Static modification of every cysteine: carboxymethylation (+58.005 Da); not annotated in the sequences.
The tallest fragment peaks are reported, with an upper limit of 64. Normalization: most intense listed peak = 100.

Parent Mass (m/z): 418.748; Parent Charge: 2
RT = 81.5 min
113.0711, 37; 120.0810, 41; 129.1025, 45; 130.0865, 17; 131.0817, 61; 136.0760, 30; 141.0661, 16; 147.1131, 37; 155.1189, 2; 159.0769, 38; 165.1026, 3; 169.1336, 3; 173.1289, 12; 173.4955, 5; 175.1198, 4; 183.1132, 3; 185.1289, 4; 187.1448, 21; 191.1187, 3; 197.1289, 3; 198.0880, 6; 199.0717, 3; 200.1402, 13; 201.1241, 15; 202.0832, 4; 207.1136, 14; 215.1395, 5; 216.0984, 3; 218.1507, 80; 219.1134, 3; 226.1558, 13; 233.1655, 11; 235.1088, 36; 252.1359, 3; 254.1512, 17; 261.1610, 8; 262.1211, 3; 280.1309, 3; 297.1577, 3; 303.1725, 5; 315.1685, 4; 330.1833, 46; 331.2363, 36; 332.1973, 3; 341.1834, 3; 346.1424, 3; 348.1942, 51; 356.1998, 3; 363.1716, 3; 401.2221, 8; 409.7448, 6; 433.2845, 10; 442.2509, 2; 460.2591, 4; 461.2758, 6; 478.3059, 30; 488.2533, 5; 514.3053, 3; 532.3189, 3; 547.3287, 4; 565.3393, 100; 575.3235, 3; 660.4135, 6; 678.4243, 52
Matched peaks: y1 +K (147.11); y2 +A (218.15); y3 +I (331.24); y4 +F (478.31); y5 +S (565.34); y6 +L (678.42); b2 +GT (159.08); y1-H2O (129.10); y1-NH3 (130.09); y2-H2O (200.14); y2-NH3 (201.12); y4-NH3 (461.28); y5-H2O (547.33); y6-H2O (660.41); b2-H2O (141.07); b3-H2O (254.15); b4-H2O (341.18); b5-H2O (488.25); a2 (131.08); precursor-H2O++ (409.74); IA internal (185.13); TL-CO internal (187.14); TL-H2O internal (197.13); SF-CO internal (207.11); TL internal (215.14); FI-CO internal (233.17); SF internal (235.11); FI internal (261.16); LSF-H2O internal (330.18); FIA internal (332.20); LSF internal (348.19); imm F (120.08)
Sequences that fit:
1) GTLSFIAK | confident, 99%
Chemical formula: C39H65N9O11; Explained intensity: 81%; Backbone bonds with an ion: 6 of 7; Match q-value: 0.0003; Protein's organism: Homo sapiens

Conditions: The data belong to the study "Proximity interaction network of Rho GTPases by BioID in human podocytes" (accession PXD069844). The sample was prepared from Homo sapiens. The sample: material: immortalized podocytes, streptavidin pulldown; treatment: BioID bait Rac1; genotype: wild type. The enzyme used for digestion was trypsin. Spectrometer: Orbitrap Fusion.